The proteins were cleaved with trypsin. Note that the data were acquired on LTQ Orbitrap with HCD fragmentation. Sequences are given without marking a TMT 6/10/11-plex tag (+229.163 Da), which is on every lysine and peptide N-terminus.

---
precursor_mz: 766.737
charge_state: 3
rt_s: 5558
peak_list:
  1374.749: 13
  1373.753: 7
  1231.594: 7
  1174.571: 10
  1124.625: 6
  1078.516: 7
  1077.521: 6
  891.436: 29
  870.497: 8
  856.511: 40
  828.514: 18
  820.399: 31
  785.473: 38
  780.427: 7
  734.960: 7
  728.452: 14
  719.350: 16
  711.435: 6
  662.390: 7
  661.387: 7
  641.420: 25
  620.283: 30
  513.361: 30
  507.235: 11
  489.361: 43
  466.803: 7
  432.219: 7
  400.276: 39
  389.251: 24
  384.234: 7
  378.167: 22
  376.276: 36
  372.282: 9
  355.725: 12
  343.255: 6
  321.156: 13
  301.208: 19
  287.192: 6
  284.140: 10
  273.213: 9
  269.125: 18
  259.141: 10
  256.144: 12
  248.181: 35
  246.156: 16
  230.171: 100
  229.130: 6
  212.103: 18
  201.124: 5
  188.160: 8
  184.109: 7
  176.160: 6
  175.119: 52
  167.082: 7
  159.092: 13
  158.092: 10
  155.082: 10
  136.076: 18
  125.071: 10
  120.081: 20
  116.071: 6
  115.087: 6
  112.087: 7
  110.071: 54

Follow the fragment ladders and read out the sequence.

For precursor m/z 766.737 and charge 3+: neutral mass 2297.189 Da.

y series, read from the C-terminus, beginning at water plus a proton (19.018):
y1 175.119: +156.101 = R
y2 246.156: +71.037 = A
y? 432.219: +186.063 = tentatively W, or A + D, or E + G, order unknown
y? 620.283: +188.064 = tentatively G + M, or S + T, order unknown
y? 719.350: +99.067 = V
y? 820.399: +101.049 = T
y? 891.436: +71.037 = A
y? 1077.521: +186.085 = W
y? 1174.571: +97.050 = P
y? 1231.594: +57.023 = G
Step from the last y ion to MH+: 1066.60 = an unread stretch

The b ions, taken from the N-terminus, build up from a proton (1.007):
b1 301.208: +300.201 = A with the terminal +229.16
b2 400.276: +99.068 = V
b3 513.361: +113.085 = L/I
b4 641.420: +128.059 = Q
b5 728.452: +87.032 = S
b6 785.473: +57.021 = G
b7 856.511: +71.038 = A
b? 1124.625: +268.114 = tentatively H + M, order unknown

Across the two ladders, b 856.511 to the complement of y 1231.594: 211.10 = tentatively N + P, order unknown

From these steps alone: AVLQSGA[211.10]GPWATV[188.064][186.063]AR. I and L are not distinguished.

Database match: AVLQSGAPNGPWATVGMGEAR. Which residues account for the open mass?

211.10: PN, 211.096 by calculation
188.064: GM, 188.062 by calculation
186.063: GE, 186.064 by calculation
Peptide mass: 2297.179 Da (calculated).

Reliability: high, 99%
Identified fragments: 175.12 = y1; 246.16 = y2; 432.22 = y4; 620.28 = y6; 719.35 = y7; 820.40 = y8; 891.44 = y9; 1077.52 = y10; 1174.57 = y11; 1231.59 = y12; 301.21 = b1; 400.28 = b2; 513.36 = b3; 641.42 = b4; 728.45 = b5; 785.47 = b6; 856.51 = b7; 1124.63 = b10; 158.09 = y1-17; 229.13 = y2-17; 273.21 = a1; 372.28 = a2; 828.51 = a7; 155.08 = int GP; 184.11 = int PN-28; 201.12 = int TV; 212.10 = int PN; 256.14 = int PW-28; 269.13 = int PNG; 284.14 = int PW; 112.09 = immonium R-17; 159.09 = immonium W; 230.17 = whole tag; 1078.52 = y10 13C